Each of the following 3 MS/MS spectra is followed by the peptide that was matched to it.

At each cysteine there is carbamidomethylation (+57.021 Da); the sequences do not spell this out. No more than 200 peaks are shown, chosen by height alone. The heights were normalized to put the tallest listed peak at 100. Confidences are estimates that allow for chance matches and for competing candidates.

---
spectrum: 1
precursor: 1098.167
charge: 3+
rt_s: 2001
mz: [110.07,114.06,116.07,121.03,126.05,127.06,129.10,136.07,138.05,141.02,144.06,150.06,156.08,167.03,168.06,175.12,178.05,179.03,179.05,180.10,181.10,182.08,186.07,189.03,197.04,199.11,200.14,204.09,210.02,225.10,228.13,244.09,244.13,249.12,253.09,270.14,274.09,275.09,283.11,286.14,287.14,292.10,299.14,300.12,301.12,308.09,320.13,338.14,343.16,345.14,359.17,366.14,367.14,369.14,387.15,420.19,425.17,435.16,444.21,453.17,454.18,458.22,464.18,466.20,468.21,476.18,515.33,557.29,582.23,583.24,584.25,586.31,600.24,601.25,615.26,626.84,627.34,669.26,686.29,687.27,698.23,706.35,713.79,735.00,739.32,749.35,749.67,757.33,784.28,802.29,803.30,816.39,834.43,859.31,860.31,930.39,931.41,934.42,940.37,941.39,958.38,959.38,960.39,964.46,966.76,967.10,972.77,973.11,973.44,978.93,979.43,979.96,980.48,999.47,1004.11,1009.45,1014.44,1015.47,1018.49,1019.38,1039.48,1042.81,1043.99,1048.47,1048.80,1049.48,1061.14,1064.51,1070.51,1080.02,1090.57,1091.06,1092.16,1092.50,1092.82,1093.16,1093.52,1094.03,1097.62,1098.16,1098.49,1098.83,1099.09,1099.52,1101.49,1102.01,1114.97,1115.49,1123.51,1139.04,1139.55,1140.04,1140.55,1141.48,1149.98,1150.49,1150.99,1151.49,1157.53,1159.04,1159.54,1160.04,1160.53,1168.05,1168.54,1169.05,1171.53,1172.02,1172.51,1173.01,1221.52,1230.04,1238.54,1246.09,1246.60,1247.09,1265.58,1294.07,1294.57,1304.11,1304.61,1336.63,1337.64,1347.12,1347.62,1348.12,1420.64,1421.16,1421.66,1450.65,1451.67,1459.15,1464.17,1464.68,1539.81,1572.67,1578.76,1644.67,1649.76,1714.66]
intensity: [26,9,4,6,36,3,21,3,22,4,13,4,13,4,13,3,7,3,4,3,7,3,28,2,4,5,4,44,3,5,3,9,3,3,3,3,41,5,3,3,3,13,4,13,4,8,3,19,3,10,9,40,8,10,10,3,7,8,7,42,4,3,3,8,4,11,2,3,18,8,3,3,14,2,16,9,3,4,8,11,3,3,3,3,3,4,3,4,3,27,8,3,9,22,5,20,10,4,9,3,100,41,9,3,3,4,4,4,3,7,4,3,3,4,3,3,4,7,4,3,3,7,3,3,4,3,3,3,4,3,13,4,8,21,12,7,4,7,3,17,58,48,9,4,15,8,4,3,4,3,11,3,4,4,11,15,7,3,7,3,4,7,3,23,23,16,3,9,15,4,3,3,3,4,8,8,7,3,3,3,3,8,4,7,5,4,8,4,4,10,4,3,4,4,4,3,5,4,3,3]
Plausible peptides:
* (ac)-ADHSFSDGVPSDSVEAAKNASNTEKLTDQVM (probable)
Assignments: 958.38 b9, 1098.49 parent^3+i, 1098.83 parent^3+2i, 453.17 b4, 959.38 b9+i, 366.14 b3, 802.29 b7, 110.07 H immonium, 1168.05 y22^2, 1168.54 y22^2+i, 859.31 b8, 1092.50 parent-17^3, 930.39 a9, 338.14 a3, 582.23 b5-18, 1098.16 parent^3, 615.26 int(PSDSVE), 1169.05 y22^2+2i, 600.24 b5, 300.12 int(PSD), 1092.82 parent-17^3+i, 687.27 b6, 387.15 int(PSDS), 1450.65 y13, 345.14 int(NTE), 244.09 int(DQ), 834.43 y7, 940.37 b9-18, 359.17 y3-18, 960.39 b9+2i, 435.16 b4-18, 1092.16 parent-18^3, 367.14 b3+i, 803.30 b7+i, 1420.64 y27^2, 1336.63 y12, 444.21 int(TDQV), 1160.04 y22-18^2+2i, 1347.12 y26^2, 1093.16 parent-17^3+2i, 978.93 b19^2, 1265.58 y11, 425.17 a4, 225.10 int(HS), 1578.76 y14, 860.31 b8+i, 1347.62 y26^2+i, 150.06 y1, 1464.17 y28^2, 1464.68 y28^2+i, 1014.44 b20^2, 200.14 int(AK), 669.26 b6-18, 454.18 b4+i, 1337.64 y12+i, 1159.54 y22-18^2+i, 979.43 b19^2+i, 1348.12 y26^2+2i, 1114.97 b22^2, 1018.49 y19^2, 1246.09 y24^2, 1294.57 b25^2+i, 784.28 b7-18, 458.22 int(LTDQ), 816.39 y15-18^2, 1064.51 y9, 1221.52 b24-17^2, 1294.07 b25^2, 706.35 y6, 1159.04 y22-18^2, 228.13 int(QV), 1230.04 b24^2, 941.39 b9-18+i, 249.12 y2, 253.09 int(DH)

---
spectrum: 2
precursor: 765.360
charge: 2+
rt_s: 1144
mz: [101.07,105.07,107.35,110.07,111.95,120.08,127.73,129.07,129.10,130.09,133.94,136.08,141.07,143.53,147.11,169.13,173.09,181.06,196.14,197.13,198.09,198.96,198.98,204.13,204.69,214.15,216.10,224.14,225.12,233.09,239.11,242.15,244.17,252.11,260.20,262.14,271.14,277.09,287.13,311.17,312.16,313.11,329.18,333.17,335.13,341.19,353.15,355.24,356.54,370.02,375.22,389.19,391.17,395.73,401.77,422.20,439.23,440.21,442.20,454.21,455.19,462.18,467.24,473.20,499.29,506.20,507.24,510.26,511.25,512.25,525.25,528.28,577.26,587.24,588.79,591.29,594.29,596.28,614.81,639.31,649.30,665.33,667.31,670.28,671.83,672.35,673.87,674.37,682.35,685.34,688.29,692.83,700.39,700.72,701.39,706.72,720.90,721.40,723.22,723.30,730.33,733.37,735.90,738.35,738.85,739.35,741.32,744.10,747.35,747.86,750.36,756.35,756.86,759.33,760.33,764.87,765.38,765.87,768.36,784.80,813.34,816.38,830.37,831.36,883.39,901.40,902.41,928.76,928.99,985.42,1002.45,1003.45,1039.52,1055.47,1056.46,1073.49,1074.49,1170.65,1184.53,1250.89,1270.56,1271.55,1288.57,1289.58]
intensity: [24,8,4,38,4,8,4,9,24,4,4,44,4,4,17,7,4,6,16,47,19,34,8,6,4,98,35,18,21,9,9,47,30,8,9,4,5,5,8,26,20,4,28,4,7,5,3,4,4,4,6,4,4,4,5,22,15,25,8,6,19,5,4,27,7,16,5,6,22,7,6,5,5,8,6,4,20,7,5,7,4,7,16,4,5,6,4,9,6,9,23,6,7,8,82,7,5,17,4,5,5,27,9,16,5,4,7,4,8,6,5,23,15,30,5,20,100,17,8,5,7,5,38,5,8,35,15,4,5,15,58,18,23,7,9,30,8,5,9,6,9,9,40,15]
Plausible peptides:
* QLSQATAAATNHTTD (probable)
Assignments: 214.15 a2, 1002.45 y10, 242.15 b2, 1288.57 y13, 110.07 H immonium, 830.37 y8, 216.10 int(SQ), 901.40 y9, 759.33 y7, 1073.49 y11, 329.18 b3, 473.20 y4, 311.17 b3-18, 440.21 b4-17, 101.07 a1, 756.35 parent-18^2, 1039.52 b11-18, 688.29 y6, 511.25 b5-17, 225.12 b2-17, 312.16 b3-17, 198.09 int(SQ-18), 455.19 y4-18, 1003.45 y10+i, 224.14 b2-18, 756.86 parent-18^2+i, 1289.58 y13+i, 902.41 y9+i, 439.23 b4-18, 985.42 y10-17, 1056.46 y11-17, 1184.53 y12-17, 1271.55 y13-17, 239.11 int(HT), 1270.56 y13-18, 587.24 y5, 1074.49 y11+i, 287.13 int(SQA), 883.39 y9-18, 252.11 int(NH), 442.20 y9-18^2, 741.32 y7-18, 1055.47 y11-18, 813.34 y8-17, 639.31 b13-18^2, 682.35 b7-18, 510.26 b5-18, 692.83 y14-17^2, 588.79 b12-18^2, 454.21 int(TNHT), 760.33 y7+i, 831.36 y8+i, 528.28 b5, 173.09 int(AT), 670.28 y6-18

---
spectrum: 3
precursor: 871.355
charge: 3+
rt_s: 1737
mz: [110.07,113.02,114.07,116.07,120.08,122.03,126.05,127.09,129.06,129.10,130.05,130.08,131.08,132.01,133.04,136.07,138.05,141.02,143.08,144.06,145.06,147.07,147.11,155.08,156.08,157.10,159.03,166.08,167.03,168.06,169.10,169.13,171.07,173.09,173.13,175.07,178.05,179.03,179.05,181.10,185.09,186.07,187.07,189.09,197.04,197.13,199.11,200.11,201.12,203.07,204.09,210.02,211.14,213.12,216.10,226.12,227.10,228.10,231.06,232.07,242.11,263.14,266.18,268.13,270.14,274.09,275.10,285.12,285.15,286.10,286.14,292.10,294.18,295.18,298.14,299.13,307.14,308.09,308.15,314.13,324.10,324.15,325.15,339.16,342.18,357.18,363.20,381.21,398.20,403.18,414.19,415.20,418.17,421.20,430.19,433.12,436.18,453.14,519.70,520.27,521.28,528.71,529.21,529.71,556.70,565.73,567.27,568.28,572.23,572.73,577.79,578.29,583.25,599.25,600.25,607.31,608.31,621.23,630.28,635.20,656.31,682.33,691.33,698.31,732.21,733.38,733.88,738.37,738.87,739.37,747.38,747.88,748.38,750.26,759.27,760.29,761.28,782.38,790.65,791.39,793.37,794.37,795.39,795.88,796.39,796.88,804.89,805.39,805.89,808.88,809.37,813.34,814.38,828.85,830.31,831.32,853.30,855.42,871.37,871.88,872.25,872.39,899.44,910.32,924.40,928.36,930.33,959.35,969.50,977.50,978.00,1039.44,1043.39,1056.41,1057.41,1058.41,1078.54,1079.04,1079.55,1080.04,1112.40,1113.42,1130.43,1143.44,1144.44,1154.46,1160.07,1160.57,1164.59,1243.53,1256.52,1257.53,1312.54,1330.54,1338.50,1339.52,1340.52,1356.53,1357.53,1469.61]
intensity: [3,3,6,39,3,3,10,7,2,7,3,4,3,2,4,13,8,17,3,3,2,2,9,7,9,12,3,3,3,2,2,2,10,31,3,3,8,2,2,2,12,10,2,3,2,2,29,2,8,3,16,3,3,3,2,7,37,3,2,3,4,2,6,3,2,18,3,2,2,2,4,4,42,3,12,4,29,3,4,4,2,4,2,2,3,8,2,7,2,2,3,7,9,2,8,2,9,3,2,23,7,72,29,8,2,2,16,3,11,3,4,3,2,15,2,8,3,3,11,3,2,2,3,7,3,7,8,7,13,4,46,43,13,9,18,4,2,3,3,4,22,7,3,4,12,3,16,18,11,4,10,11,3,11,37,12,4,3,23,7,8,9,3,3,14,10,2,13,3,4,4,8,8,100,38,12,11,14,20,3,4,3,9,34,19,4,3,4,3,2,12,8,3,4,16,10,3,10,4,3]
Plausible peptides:
* PEPPVSGEMDDN(deam)SLSPEACYECK (secure)
Assignments: 1056.41 y8, 528.71 y8^2, 294.18 int(PPV), 1057.41 y8+i, 227.10 b2, 830.31 y6, 1143.44 y9, 199.11 a2, 529.21 y8^2+i, 307.14 y2, 520.27 b5, 793.37 b8, 1144.44 y9+i, 759.27 y5, 1338.50 b13-18, 567.27 int(PPVSGE), 599.25 y4, 924.40 b9, 136.07 Y immonium, 959.35 y7, 157.10 int(SP-28), 298.14 int(PEA), 1058.41 y8+2i, 185.09 int(SP), 1256.52 y10, 831.32 y6+i, 572.23 y9^2, 1339.52 b13-18+i, 1356.53 b13, 147.11 y1, 436.18 y3, 418.17 y3-18, 201.12 int(SL), 1039.44 b10, 607.31 b6, 529.71 y8^2+2i, 1257.53 y10+i, 381.21 int(PPVS), 129.10 y1-18, 521.28 b5+i, 794.37 b8+i, 324.15 b3, 1154.46 b11, 130.08 y1-17, 308.15 y2+i, 314.13 int(SPE), 1357.53 b13+i, 133.04 C(cam) immonium, 173.13 int(SL-28), 608.31 b6+i, 203.07 int(N(deam)S), 232.07 int(AC), 1340.52 b13-18+2i, 621.23 int(PEACY), 453.14 int(CYE), 1469.61 b14, 568.28 int(PPVSGE)+i, 228.10 b2+i, 175.07 int(N(deam)S-28), 572.73 y9^2+i, 295.18 int(PPV)+i, 200.11 a2+i, 324.10 int(CY), 519.70 y8-18^2, 433.12 int(DDN(deam)S), 231.06 int(DD), 197.13 int(PV), 421.20 b4, 169.13 int(PV-28), 187.07 int(GE), 145.06 int(SG), 403.18 int(N(deam)SLS)

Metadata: Species of origin: Homo sapiens. Tandem mass spectra were obtained by HCD.